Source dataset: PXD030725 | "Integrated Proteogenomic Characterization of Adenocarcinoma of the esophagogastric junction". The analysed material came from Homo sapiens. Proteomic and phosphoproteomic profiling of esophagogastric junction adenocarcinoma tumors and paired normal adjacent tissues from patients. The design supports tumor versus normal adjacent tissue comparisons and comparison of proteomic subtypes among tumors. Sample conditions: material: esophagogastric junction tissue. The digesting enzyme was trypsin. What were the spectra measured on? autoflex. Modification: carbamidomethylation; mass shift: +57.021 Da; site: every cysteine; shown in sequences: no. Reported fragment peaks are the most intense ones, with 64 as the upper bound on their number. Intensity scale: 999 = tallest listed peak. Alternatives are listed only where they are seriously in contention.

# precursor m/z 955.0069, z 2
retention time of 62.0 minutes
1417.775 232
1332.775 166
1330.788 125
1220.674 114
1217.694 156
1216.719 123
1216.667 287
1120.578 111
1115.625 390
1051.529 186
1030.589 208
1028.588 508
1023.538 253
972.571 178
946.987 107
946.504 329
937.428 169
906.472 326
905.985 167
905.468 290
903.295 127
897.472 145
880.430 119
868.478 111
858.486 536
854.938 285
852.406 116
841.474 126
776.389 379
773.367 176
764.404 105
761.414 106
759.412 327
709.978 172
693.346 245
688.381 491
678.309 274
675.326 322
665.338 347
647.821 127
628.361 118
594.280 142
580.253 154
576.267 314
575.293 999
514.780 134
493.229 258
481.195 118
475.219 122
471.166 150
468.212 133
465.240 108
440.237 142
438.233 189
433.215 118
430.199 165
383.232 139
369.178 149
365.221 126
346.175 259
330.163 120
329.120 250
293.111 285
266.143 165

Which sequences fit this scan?
  VTYESLTSGIVAIHSGFK, 0.99

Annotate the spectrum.
575.29 -> y5; 858.49 -> y8; 1028.59 -> y10; 688.38 -> y6; 1115.63 -> y11; 776.39 -> b7-H2O; 946.50 -> parent-NH3²⁺; 759.41 -> y7; 675.33 -> b6-H2O; 905.47 -> y17²⁺; 1216.67 -> y12; 293.11 -> int YE; 854.94 -> y16²⁺; 346.18 -> b3-H2O; 493.23 -> b4; 1023.54 -> a10; 693.35 -> b6; 438.23 -> y4; 1051.53 -> b10; 580.25 -> b5; 475.22 -> b4-H2O; 330.16 -> int ESL; 481.20 -> int TYES; 764.40 -> y15-H2O²⁺

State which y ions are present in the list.
y4, y5, y6, y7, y8, y10, y11, y12, y16 and y17.

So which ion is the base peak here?
Assignment for m/z 575.293: y5, i.e. the last 5 residues (HSGFK), charge 1+.

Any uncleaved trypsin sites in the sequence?
Zero missed sites.

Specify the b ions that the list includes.
b4, b5, b6 and b10.